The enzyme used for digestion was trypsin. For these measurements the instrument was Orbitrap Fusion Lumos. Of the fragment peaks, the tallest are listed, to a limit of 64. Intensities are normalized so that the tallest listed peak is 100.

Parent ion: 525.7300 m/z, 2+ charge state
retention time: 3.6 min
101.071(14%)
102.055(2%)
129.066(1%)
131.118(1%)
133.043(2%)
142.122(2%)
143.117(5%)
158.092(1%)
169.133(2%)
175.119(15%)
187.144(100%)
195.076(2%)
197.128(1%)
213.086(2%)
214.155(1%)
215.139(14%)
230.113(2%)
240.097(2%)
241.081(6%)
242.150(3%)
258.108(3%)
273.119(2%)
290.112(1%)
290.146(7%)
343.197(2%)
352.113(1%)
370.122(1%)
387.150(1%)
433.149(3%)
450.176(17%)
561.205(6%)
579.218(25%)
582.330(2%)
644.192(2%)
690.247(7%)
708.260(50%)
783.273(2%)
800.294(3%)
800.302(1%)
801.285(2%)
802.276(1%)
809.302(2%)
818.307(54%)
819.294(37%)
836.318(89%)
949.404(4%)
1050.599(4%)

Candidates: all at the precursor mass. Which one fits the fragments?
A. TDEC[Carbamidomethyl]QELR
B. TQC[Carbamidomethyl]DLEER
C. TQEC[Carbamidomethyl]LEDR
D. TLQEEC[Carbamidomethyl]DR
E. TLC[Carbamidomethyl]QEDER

D: TLQEEC[Carbamidomethyl]DR. Match counts for b and y ions: 2 for A, 3 for B, 4 for C, 10 for D and 4 for E.

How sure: 99%
Fragment assignments:
101.071  imm Q
102.055  imm E
133.043  imm C(cam)
158.092  y1-NH3
175.119  y1
187.144  a2
197.128  b2-H2O
214.155  internal-LQ-CO
215.139  b2
230.113  internal-QE-CO
240.097  internal-QE-H2O
242.150  internal-LQ
258.108  internal-QE
273.119  y2-NH3
290.112  y4++
290.146  y2
343.197  b3
387.150  internal-QEE
433.149  y3-NH3
450.176  y3
561.205  y4-H2O
579.218  y4
690.247  y5-H2O
708.260  y5
818.307  y6-H2O
819.294  y6-NH3
836.318  y6
949.404  y7